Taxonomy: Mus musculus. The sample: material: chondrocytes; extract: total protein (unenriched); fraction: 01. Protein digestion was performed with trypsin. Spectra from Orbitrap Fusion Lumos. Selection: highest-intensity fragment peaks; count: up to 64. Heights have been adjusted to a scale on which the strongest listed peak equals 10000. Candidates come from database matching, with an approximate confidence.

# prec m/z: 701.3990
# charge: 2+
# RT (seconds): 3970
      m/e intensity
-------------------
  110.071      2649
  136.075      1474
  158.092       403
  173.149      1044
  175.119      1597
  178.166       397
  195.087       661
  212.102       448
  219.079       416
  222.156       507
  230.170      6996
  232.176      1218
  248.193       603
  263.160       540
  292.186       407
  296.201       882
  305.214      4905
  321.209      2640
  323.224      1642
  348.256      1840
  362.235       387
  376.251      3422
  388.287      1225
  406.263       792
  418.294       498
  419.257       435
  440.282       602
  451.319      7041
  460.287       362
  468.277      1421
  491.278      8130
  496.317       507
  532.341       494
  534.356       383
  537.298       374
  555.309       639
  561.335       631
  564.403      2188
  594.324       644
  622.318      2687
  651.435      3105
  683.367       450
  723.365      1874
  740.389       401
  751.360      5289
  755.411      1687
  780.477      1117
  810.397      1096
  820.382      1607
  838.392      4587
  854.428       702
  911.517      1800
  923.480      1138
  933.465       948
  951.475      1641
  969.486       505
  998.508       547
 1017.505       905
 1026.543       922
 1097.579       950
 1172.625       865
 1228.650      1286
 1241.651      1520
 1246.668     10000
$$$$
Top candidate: (tmtpro)-ADMESLK(tmtpro), very strong
Mods: a TMTpro tag on the N-terminus and a TMTpro tag on K7
Molecular formula: C48[13C]14H106N10[15N]4O19S
Share of listed intensity explained: 51%
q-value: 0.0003
Fragment ions:
mz,ion
451.319,y1
564.403,y2
651.435,y3
780.477,y4
911.517,y5
1026.543,y6
376.251,b1
491.278,b2
622.318,b3
751.360,b4
838.392,b5
951.475,b6
820.382,b5-H2O
933.465,b6-H2O
348.256,a1
594.324,a3
723.365,a4
810.397,a5
923.480,a6
305.214,intact tag